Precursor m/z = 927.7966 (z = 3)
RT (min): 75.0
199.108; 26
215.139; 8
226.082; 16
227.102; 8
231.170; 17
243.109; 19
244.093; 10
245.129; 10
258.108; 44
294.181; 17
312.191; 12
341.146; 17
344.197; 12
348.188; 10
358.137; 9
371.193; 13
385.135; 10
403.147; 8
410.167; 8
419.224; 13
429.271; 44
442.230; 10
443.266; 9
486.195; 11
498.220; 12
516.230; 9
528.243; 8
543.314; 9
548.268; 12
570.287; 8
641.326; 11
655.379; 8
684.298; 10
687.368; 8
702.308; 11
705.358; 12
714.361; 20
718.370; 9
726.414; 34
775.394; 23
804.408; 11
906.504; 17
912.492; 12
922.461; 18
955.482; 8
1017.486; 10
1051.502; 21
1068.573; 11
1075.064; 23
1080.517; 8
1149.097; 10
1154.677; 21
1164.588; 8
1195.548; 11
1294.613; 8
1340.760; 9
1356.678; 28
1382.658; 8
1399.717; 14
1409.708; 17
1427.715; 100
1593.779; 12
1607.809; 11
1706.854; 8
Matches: {"NQDQFPFVVLGNKVDTYEGSPDAIK": "90%"}
Error: +0.8 ppm; From protein: Small GTPase Rab7A (EHI_192810, A0A8U0WPK6); Neutral mass: 2780.368 Da; Order not fixed by the main ion series: N1-Q2, P6-V9, G11-K13, T16-E18, G19-S20, P21-K25
Annotation: 226.082 [b2-NH3], 243.109 [b2], 358.137 [b3], 486.195 [b4], 543.314 [y5], 687.368 [y7], 1075.064 [y20²⁺], 1080.517 [y10], 1195.548 [y11], 1294.613 [y12], 1593.779 [y15], 1706.854 [y16]

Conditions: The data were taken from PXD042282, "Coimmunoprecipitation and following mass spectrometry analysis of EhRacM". The sample was prepared from Entamoeba histolytica HM-1:IMSS. Recorded for this sample: strain: HM-1:IMSS; material: trophozoites; genotype: HA-EhRacM overexpression; treatment: DSP crosslinking; medium: BIS medium; extract: anti-HA co-immunoprecipitation eluate. The protease used was trypsin. Spectrometer: Orbitrap Fusion Lumos.